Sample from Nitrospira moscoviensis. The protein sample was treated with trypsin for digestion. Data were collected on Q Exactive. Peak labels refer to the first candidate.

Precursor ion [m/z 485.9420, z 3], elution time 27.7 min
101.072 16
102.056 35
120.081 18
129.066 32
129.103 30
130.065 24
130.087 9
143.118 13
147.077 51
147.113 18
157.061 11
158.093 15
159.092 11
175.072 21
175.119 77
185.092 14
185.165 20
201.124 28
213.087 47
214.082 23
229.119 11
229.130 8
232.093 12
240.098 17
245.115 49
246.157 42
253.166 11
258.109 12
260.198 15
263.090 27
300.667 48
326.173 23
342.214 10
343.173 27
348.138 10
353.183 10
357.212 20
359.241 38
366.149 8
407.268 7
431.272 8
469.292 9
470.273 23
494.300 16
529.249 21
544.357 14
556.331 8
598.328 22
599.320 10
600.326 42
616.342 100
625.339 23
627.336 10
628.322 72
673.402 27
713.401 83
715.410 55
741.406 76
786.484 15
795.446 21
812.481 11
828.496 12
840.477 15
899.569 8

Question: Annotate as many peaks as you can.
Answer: {"y1 +R": 175.119, "y2 +A": 246.157, "y3 +L": 359.241, "y5 +EQ": 616.342, "y6 +V": 715.410, "y7 +L": 828.496, "b3 +ADR": 343.173, "b4 +W": 529.249, "b5 +V": 628.322, "b6 +L": 741.406, "b7 +V": 840.477, "y1-NH3": 158.093, "y2-NH3": 229.130, "y3-NH3": 342.214, "y4-H2O": 469.292, "y4-NH3": 470.273, "y5-H2O": 598.328, "y5-NH3": 599.320, "a5": 600.326, "a7": 812.481, "immonium Q": 101.072, "immonium E": 102.056, "immonium W": 159.092}

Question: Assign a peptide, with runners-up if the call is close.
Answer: ADRWVLVEQLAR - confident
Probably co-isolated: IRTNIDIPDLIEIQKR, charge 4, m/z 485.04; its peaks: y3 431.272, y4 544.357, y5 673.402, b6 713.401, y6 786.484, y7 899.569